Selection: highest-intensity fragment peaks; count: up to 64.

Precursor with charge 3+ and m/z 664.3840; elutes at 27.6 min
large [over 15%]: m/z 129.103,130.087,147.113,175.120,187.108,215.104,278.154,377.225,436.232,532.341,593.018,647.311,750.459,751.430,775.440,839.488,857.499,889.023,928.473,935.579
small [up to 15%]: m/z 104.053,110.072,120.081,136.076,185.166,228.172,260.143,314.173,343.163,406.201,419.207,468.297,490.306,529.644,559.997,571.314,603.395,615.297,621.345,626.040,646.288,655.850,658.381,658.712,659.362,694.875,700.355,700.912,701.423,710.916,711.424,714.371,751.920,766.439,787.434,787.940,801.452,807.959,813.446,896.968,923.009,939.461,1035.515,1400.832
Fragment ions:
  129.103 y1-H2O
  187.108 a2
  215.104 b2
  839.488 y14^2
  147.113 y1
  278.154 y2
  775.440 y13^2
  889.023 y15^2
  532.341 y9^2
  750.459 y6
  593.018 y15^3
  935.579 y8
  751.430 b13^2
  130.087 y1-NH3
  857.499 b15^2
  928.473 b8
  377.225 y3
  658.712 prec-NH3^3
  807.959 b14^2
  700.355 b6
  766.439 y13-H2O^2
  104.053 imm M
  228.172 internal VK
  571.314 b5
  314.173 b3
  621.345 b11^2
  120.081 imm F
  559.997 y14^3
  711.424 y12^2 isotope
  813.446 b7
  694.875 b12^2
  490.306 y4
  710.916 y12^2
  626.040 y16^3
  923.009 b16^2
  658.381 prec-H2O^3
  603.395 y5
  468.297 y8^2
  260.143 y2-H2O
Top candidate: DVVKEEIDKGKFIIVMK - confident
Modifications: none
Elemental formula: C91H155N21O26S
Calculated monoisotopic mass: 1990.1173 Da
Taxon: Methanococcus maripaludis
Observed mass: 1990.130 Da

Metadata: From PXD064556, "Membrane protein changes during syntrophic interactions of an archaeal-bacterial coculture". The study's record names Nitratidesulfovibrio vulgaris str. Hildenborough and Methanococcus maripaludis S2. Sample details: material: whole cells; medium: CCMA medium, anaerobic, 37 °C; time: stationary phase. Digest: trypsin. Instrument = Orbitrap Exploris 480; fragmentation = HCD.